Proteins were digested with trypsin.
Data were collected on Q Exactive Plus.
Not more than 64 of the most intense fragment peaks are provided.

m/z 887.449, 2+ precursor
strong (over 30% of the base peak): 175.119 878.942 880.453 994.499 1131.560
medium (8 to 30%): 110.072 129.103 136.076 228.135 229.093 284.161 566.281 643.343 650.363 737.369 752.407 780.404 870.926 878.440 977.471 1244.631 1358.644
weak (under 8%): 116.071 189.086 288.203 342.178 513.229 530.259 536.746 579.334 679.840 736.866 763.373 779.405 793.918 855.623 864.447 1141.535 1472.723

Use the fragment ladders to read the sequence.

The neutral mass is 1772.883 Da for the 2+ precursor at m/z 887.449.

From the C-terminus, the y series, with water plus one proton (19.018) as its origin:
y1 175.119: +156.101 = R
y2 288.203: +113.084 = L/I
y4 579.334: +291.131 = a mass that would fit Q + Y
y5 650.363: +71.029 = A
y6 779.405: +129.042 = E
y7 880.453: +101.048 = T
y8 994.499: +114.046 = N
y9 1131.560: +137.061 = H
y10 1244.631: +113.071 = L/I
y12 1472.723: +228.092 = a mass that would fit D + L/I, or E + V, or M + P, or N + N
What is left from the last y ion to MH+: 301.17 = residues left unassigned

b ions, from the N-terminus, starting at a proton (1.007):
b2 189.086: +188.079 = a mass that would fit G + M, or S + T
b? 530.259: +341.173 = residues left unassigned
b? 643.343: +113.084 = L/I
b? 780.404: +137.061 = H

Given the precursor mass, the b ion at 189.086 and the y ion at 1472.723 break bonds that are 113.09 apart: L/I

Partial sequence: <gap 188.079>L<gap 228.092>LHNTEA<gap 291.131>LR. L stands for leucine or isoleucine, which have the same mass.

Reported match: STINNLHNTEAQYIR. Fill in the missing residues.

ST weighs 188.080, for the gap of 188.079.
NN weighs 228.086, for the gap of 228.092.
QY weighs 291.122, for the gap of 291.131.
Whole peptide: calculated 1772.881 Da, measured 1772.883.

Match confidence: 0.99
Fragment ions: y9 (1131.56), y8 (994.50), prec-NH3++ (878.94), y1 (175.12), y7 (880.45), immonium H (110.07), y5 (650.36), y9++ (566.28), immonium Y (136.08), b3-H2O (284.16), y10 (1244.63), b7 (780.40), prec-H2O++ (878.44), y12++ isotope (737.37), internal IN (228.14), b9-H2O (977.47), b6 (643.34), internal NN (229.09), a7 (752.41), y6 (779.41), internal INN (342.18), y12 (1472.72), y12++ (736.87), b5-NH3 (513.23), b7-NH3 (763.37), y4 (579.33), y11++ (679.84), b5 (530.26), b2 (189.09), y2 (288.20)